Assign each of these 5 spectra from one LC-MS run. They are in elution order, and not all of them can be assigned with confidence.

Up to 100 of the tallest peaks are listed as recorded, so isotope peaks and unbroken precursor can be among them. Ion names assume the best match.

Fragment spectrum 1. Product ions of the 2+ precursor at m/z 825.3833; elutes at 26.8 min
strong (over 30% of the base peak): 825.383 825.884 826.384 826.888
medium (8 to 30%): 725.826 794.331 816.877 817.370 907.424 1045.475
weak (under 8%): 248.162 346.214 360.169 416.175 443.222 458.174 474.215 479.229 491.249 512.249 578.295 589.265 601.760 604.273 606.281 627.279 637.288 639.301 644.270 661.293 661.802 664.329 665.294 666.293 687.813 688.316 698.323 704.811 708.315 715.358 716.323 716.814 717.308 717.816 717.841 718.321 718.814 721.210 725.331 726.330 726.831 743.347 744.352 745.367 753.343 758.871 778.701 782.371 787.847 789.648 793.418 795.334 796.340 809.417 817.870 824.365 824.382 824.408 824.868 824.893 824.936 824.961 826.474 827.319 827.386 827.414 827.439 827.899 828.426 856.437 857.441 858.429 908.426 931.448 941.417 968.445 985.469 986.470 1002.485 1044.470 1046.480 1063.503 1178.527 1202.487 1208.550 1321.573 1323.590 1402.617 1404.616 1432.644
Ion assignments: 825.884 -> p++ 13C, 825.383 -> p++, 826.384 -> p++ 13C2, 826.888 -> p++ 13C3, 794.331 -> y6+, 816.877 -> p-NH3++, 907.424 -> y7+, 1045.475 -> y8+ 13C, 1044.470 -> y8+, 743.347 -> b6+, 443.222 -> b4+, 665.294 -> y5+, 795.334 -> y6+ 13C, 716.814 -> y11-NH3++, 491.249 -> y4+, 666.293 -> y5+ 13C, 716.323 -> y11-H2O++, 248.162 -> y2+, 856.437 -> b7+, 606.281 -> b5+, 725.331 -> y11++, 1046.480 -> y8+ 13C2, 985.469 -> b8+, 589.265 -> b5-NH3+, 578.295 -> a5+, 857.441 -> b7+ 13C, 986.470 -> b8+ 13C, 661.293 -> y10++, 744.352 -> b6+ 13C, 604.273 -> y9++, 796.340 -> y6+ 13C2, 637.288 -> b10++, 1321.573 -> y10+, 1402.617 -> b11+, 474.215 -> y4-NH3+, 968.445 -> b8-NH3+, 715.358 -> a6+, 908.426 -> y7+ 13C, 1432.644 -> y11-NH3+
Likeliest peptide: SIQNYHLEC(+71.04)NETK (prob. 99%)
Mods: propionamide on C9
Elemental formula: C69H108N20O25S
Measured neutral mass: 1648.752 Da
Residues whose order the peaks leave open: S1-I2, T12-K13

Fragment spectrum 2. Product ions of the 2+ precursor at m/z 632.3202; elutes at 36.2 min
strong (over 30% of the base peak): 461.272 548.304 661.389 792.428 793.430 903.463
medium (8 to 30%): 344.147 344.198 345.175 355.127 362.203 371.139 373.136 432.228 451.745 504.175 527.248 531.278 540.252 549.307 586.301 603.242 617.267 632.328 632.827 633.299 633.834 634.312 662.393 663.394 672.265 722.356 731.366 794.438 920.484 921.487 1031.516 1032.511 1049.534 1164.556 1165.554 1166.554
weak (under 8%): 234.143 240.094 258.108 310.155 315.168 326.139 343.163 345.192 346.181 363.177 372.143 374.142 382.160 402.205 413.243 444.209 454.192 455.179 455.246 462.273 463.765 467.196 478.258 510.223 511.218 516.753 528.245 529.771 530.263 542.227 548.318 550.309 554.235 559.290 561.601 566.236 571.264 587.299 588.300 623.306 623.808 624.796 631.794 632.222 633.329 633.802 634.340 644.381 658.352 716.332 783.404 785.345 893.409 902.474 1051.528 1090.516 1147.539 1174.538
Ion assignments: 792.428 -> y7+, 548.304 -> y5+, 661.389 -> y6+, 461.272 -> y4+, 793.430 -> y7+ 13C, 903.463 -> y8-NH3+, 920.484 -> y8+, 549.307 -> y5+ 13C, 662.393 -> y6+ 13C, 794.438 -> y7+ 13C2, 1049.534 -> y9+, 373.136 -> int(DEQ), 362.203 -> y3+, 603.242 -> b5+, 1164.556 -> y10+, 1165.554 -> y10+ 13C, 345.175 -> y3-NH3+, 921.487 -> y8+ 13C, 344.147 -> b3+, 1032.511 -> y9-NH3+, 355.127 -> int(DEQ-H2O), 451.745 -> y8-H2O++, 663.394 -> y6+ 13C2, 1166.554 -> y10+ 13C2, 531.278 -> y5-NH3+, 1031.516 -> y9-H2O+, 504.175 -> int(DEQM), 234.143 -> y2+, 346.181 -> y3-NH3+ 13C, 455.179 -> b4-NH3+, 902.474 -> y8-H2O+, 516.753 -> y9-NH3++, 550.309 -> y5+ 13C2, 716.332 -> b6+, 454.192 -> b4-H2O+, 623.306 -> p-H2O++, 623.808 -> p-H2O++ 13C, 258.108 -> int(EQ), 785.345 -> b7-H2O+, 462.273 -> y4+ 13C, 374.142 -> int(DEQ) 13C, 315.168 -> int(SVQ), 1147.539 -> y10-NH3+
Likeliest peptide: VDEQMLSVQSK (prob. 99%)
Mods: none
Elemental formula: C52H90N14O20S
Measured neutral mass: 1262.626 Da
Residues whose order the peaks leave open: S10-K11

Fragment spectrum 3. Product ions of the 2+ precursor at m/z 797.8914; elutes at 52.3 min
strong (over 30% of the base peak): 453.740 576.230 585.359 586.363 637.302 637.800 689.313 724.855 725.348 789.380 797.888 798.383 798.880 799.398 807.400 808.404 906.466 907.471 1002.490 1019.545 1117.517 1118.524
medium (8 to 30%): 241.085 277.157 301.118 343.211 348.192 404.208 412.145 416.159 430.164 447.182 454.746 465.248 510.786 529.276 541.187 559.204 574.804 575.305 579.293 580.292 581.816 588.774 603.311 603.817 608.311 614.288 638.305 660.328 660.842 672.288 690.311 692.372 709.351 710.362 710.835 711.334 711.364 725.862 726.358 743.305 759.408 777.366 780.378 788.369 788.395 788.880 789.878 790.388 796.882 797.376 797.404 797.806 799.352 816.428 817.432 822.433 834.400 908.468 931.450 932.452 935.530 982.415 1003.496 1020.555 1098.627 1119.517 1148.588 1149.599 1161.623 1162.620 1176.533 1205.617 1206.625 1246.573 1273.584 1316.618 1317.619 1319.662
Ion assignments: 1002.490 -> y9+, 585.359 -> y5+, 586.363 -> y5+ 13C, 1117.517 -> y10+, 1118.524 -> y10+ 13C, 796.882 -> p++, 1003.496 -> y9+ 13C, 277.157 -> b2+, 348.192 -> b3+, 816.428 -> y7+, 931.450 -> y8+, 1317.619 -> y12+ 13C, 817.432 -> y7+ 13C, 932.452 -> y8+ 13C, 788.369 -> p-NH3++, 759.408 -> y6+, 1316.618 -> y12+, 614.288 -> y11-H2O++
Likeliest peptide: LYAQDADGC(+71.04)PIDIK with an M+2 precursor (prob. 95%)
Mods: propionamide on C9
Elemental formula: C69H109N17O24S
Measured neutral mass: 1593.768 Da (M+2 peak)
Residues whose order the peaks leave open: L1-Y2, P10-K14

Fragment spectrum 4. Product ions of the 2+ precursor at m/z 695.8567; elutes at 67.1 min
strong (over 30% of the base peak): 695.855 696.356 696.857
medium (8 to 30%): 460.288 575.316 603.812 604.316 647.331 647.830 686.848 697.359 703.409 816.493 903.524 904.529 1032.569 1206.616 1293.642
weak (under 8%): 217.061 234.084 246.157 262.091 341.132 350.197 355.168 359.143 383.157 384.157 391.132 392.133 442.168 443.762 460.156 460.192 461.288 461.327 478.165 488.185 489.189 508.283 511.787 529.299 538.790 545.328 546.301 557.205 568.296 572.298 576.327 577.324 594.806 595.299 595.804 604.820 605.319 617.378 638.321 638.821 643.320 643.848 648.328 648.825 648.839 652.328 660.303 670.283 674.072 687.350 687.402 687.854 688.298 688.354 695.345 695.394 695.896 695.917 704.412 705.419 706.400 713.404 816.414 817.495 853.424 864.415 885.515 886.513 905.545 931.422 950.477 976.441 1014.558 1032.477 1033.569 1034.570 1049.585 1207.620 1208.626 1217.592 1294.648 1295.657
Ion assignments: 695.855 -> p++, 696.356 -> p++ 13C, 696.857 -> p++ 13C2, 903.524 -> y8+, 703.409 -> y6+, 603.812 -> y10++, 575.316 -> y5+, 647.331 -> y11++, 460.288 -> y4+, 1032.569 -> y9+, 904.529 -> y8+ 13C, 697.359 -> p++ 13C3, 647.830 -> y11++ 13C, 604.316 -> y10++ 13C, 686.848 -> p-H2O++, 816.493 -> y7+, 1206.616 -> y10+, 1293.642 -> y11+, 687.350 -> p-H2O++ 13C, 704.412 -> y6+ 13C, 488.185 -> b4+, 648.328 -> y11++ 13C2, 687.854 -> p-H2O++ 13C2, 688.298 -> b6+, 670.283 -> b6-H2O+, 1033.569 -> y9+ 13C, 557.205 -> b5-H2O+, 931.422 -> b8+, 341.132 -> b3-H2O+, 604.820 -> y10++ 13C2, 817.495 -> y7+ 13C, 359.143 -> b3+, 1207.620 -> y10+ 13C, 660.303 -> a6+, 688.354 -> p-H2O++ 13C3, 1014.558 -> y9-H2O+, 1032.477 -> b9+, 885.515 -> y8-H2O+, 605.319 -> y10++ 13C3, 1294.648 -> y11+ 13C, 461.288 -> y4+ 13C, 638.321 -> y11-H2O++, 489.189 -> b4+ 13C, 638.821 -> y11-H2O++ 13C, 705.419 -> y6+ 13C2, 1034.570 -> y9+ 13C2, 648.825 -> y11++ 13C3, 246.157 -> y2+, 1208.626 -> y10+ 13C2, 595.299 -> y10-NH3++, 886.513 -> y8-H2O+ 13C, 1295.657 -> y11+ 13C2, 508.283 -> y9-NH3++, 594.806 -> y10-H2O++
Likeliest peptide: PSC(+71.04)ESLKDTIAR (prob. 99%)
Mods: propionamide on C3
Elemental formula: C57H99N17O21S
Measured neutral mass: 1389.699 Da
Residues whose order the peaks leave open: A11-R12

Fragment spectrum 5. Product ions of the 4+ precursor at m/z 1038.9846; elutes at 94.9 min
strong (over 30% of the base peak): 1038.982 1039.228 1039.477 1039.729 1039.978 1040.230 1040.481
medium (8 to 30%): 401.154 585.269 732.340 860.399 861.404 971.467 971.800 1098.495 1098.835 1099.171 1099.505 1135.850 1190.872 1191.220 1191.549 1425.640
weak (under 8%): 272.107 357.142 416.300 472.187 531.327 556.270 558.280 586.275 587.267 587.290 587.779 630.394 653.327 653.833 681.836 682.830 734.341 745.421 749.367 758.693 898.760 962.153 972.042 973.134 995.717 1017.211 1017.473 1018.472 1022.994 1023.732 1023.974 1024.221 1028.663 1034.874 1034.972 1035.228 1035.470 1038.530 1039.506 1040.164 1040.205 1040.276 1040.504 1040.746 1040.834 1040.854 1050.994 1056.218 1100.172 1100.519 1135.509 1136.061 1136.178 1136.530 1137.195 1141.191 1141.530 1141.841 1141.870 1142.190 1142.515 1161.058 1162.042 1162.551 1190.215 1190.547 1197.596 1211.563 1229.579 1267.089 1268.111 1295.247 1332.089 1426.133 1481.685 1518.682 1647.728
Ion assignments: 1039.729 -> p++++ 13C3, 1039.477 -> p++++ 13C2, 1039.228 -> p++++ 13C, 1038.982 -> p++++, 1099.171 -> y28+++ 13C2, 585.269 -> b5+, 860.399 -> b7+, 861.404 -> b7+ 13C, 1098.835 -> y28+++ 13C, 1098.495 -> y28+++, 1099.505 -> y28+++ 13C3, 401.154 -> b3+, 732.340 -> b6+, 1190.872 -> y30+++ 13C2, 1141.191 -> y29+++, 1141.870 -> y29+++ 13C2, 1190.215 -> y30+++, 472.187 -> b4+, 1190.547 -> y30+++ 13C, 416.300 -> y3+, 586.275 -> b5+ 13C, 1481.685 -> y25++, 272.107 -> b2+, 1141.530 -> y29+++ 13C, 1050.994 -> y17++, 531.327 -> y4+, 745.421 -> y6+, 630.394 -> y5+
Likeliest peptide: C(+71.04)PEALFQPSFLGMESC(+71.04)GIHETTFNSIM(+15.99)KC(+47.98)DVDIRK (prob. 35%)
Measured neutral mass: 4151.909 Da

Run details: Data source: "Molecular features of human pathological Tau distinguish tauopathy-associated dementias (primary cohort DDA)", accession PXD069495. The sample analysed here came from Homo sapiens. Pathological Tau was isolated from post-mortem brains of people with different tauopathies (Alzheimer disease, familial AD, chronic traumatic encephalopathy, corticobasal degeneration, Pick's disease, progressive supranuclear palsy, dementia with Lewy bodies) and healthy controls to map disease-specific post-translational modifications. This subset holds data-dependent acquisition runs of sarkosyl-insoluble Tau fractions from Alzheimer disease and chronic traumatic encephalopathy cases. The sample: material: cerebral cortex; clinical group: Alzheimer disease; extract: sarkosyl-insoluble fraction. The digest was prepared with trypsin. Measurements were performed with timsTOF Pro as the instrument.